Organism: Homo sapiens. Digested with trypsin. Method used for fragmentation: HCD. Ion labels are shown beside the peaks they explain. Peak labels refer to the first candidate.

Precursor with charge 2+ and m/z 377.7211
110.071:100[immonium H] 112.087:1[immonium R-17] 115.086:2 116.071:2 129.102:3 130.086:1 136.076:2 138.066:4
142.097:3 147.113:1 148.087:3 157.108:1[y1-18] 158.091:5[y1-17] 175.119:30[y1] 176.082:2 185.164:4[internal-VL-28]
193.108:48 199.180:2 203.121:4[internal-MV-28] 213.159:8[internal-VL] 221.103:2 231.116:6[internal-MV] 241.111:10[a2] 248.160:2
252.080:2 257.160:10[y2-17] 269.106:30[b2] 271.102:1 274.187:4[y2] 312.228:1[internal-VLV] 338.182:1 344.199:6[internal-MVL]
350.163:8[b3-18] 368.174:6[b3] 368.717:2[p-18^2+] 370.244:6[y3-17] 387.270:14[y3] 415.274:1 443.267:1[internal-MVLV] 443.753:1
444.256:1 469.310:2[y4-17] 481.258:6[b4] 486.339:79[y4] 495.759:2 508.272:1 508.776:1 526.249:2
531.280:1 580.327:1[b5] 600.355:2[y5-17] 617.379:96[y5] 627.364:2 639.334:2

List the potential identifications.
HMVLVR [very strong, 99%]

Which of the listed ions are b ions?
b2, b3, b4 and b5.